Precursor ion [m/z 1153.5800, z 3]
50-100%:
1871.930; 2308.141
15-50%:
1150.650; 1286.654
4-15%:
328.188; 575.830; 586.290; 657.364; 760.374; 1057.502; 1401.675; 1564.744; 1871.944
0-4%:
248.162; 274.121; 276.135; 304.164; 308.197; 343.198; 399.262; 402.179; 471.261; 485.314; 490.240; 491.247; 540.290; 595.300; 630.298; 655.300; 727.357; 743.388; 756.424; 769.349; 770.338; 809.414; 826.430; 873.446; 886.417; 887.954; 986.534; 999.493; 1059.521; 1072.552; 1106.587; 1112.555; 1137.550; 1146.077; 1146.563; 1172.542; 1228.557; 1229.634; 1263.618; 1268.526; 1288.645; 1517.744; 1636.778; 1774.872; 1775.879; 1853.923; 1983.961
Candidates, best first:
- IVDVTNTTIDISWQPPLYN(deam)GGGEILGYHVER at M+1	0.80
- IVDVTNTTIDISWQ(deam)PPLYN(deam)GGGEILGYHVER	0.10
Deamidation and a 13C precursor both add about 1 Da.
Source protein: Titin isoform X1 (ttn.1, A0AC58GHJ4)
Location: 9289-9319
Organism: Danio rerio
Ions assigned (first sequence): 274.121 [SW internal], 304.164 [y2], 308.197 [PPL internal], 328.188 [b3], 402.179 [SWQ internal], 471.261 [PPLY internal], 540.290 [y4], 586.290 [PPLYN(deam) internal], 743.388 [b7], 760.374 [y6], 826.430 [b8-H2O], 873.446 [y7], 887.954 [y16++], 986.534 [y8], 1072.552 [b10], 1229.634 [y11], 1286.654 [y12], 1401.675 [y13], 1564.744 [y14], 1774.872 [y16], 1775.879 [y16 isotope], 1853.923 [y17-H2O], 1871.930 [y17]

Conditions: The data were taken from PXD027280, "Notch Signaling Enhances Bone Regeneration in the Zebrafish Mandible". The sample is from Danio rerio. Cleavage enzyme: trypsin. Instrument for these spectra: Q Exactive HF. Peaks come from MaxQuant's processed lists, in which most multiply charged fragments are given as 1+.